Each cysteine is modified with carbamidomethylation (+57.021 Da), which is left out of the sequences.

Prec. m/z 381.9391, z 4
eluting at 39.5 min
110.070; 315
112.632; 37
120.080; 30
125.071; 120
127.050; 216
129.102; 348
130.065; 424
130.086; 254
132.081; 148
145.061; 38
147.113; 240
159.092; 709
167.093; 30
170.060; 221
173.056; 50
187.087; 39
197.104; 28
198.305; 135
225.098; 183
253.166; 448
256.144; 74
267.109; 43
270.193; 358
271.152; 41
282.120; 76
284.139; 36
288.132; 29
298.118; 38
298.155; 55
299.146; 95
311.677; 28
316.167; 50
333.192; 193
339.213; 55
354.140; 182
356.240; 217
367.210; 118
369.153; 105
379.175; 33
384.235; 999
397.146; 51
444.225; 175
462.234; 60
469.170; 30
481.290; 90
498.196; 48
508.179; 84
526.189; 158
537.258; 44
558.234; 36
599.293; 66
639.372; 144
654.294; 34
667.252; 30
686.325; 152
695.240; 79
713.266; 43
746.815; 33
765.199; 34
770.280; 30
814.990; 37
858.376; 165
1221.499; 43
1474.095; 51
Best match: LRNPWGDSHEWK, probability 99%
Modifications: none
Formula: C69H97N21O19
Monoisotopic mass: 1523.7270 Da
Precursor error: +0.2 ppm
Matched intensity: 67%
Precursor neutral mass: 1523.727 Da
Order not fixed by the main ion series: L1-R2, G6-D7
Fragment assignments:
110.070; 315 "immonium H"
112.632; 37 "unassigned"
120.080; 30 "unassigned"
125.071; 120 "unassigned"
127.050; 216 "unassigned"
129.102; 348 "y1-H2O"
130.065; 424 "unassigned"
130.086; 254 "y1-NH3"
132.081; 148 "unassigned"
145.061; 38 "internal GD-CO"
147.113; 240 "y1"
159.092; 709 "immonium W"
167.093; 30 "unassigned"
170.060; 221 "unassigned"
173.056; 50 "internal GD"
187.087; 39 "unassigned"
197.104; 28 "internal SH-CO"
198.305; 135 "unassigned"
225.098; 183 "internal SH"
253.166; 448 "b2-NH3"
256.144; 74 "internal PW-CO"
267.109; 43 "internal HE"
270.193; 358 "b2"
271.152; 41 "internal RN"
282.120; 76 "unassigned"
284.139; 36 "internal PW"
288.132; 29 "unassigned"
298.118; 38 "unassigned"
298.155; 55 "unassigned"
299.146; 95 "unassigned"
311.677; 28 "unassigned"
316.167; 50 "y2-NH3"
333.192; 193 "y2"
339.213; 55 "unassigned"
354.140; 182 "internal SHE"
356.240; 217 "a3"
367.210; 118 "b3-NH3"
369.153; 105 "unassigned"
379.175; 33 "unassigned"
384.235; 999 "b3"
397.146; 51 "internal GDSH"
444.225; 175 "y3-H2O"
462.234; 60 "y3"
469.170; 30 "internal DSHE"
481.290; 90 "b4"
498.196; 48 "unassigned"
508.179; 84 "unassigned"
526.189; 158 "unassigned"
537.258; 44 "unassigned"
558.234; 36 "unassigned"
599.293; 66 "y4"
639.372; 144 "unassigned"
654.294; 34 "unassigned"
667.252; 30 "unassigned"
686.325; 152 "y5"
695.240; 79 "unassigned"
713.266; 43 "unassigned"
746.815; 33 "unassigned"
765.199; 34 "unassigned"
770.280; 30 "unassigned"
814.990; 37 "unassigned"
858.376; 165 "y7"
1221.499; 43 "unassigned"
1474.095; 51 "unassigned"

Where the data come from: Material from Schistosoma mansoni was analysed. Sample details: material: esophageal fragment; time: adult, 45 days after mouse infection. Cleavage enzyme: trypsin.